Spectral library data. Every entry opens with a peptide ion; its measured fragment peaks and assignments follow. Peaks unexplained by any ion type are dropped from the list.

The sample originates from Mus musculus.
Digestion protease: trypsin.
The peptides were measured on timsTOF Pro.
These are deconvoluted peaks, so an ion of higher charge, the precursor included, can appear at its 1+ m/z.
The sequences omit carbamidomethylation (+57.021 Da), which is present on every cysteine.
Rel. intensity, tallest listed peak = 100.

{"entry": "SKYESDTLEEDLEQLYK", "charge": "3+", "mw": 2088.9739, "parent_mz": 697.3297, "peakList": [[310.177, 15, "y2"], [491.223, 13, "b4-NH3"], [551.319, 19, "y4"], [662.339, 32, "y5-H2O"], [680.359, 33, "y5"], [691.328, 28, "precursor-H2O³⁺"], [692.284, 19, "b6-H2O"], [710.289, 55, "b6"], [783.347, 27, "a7"], [793.333, 21, "b7-H2O"], [793.441, 81, "y6"], [811.342, 84, "b7"], [881.909, 15, "b15-H2O²⁺"], [908.471, 55, "y7"], [924.429, 100, "b8"], [1037.508, 45, "y8"], [1053.460, 20, "b9"], [1149.541, 22, "y9-NH3"], [1166.564, 16, "y9"], [1297.562, 12, "b11"]]}
Probability: 0.99

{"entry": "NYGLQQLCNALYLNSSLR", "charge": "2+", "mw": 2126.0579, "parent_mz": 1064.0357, "peakList": [[278.113, 10, "b2"], [335.139, 19, "b3"], [448.218, 9, "b4"], [576.313, 17, "y5"], [689.392, 88, "y6"], [704.328, 33, "b6"], [817.422, 15, "b7"], [834.448, 13, "y7-H2O"], [852.457, 34, "y7"], [916.953, 15, "y16-NH3²⁺"], [965.536, 12, "y8"], [1150.625, 27, "y10"], [1258.597, 16, "b11-NH3"], [1423.742, 21, "y12"], [2127.059, 100, "precursor"]]}
Probability: 0.99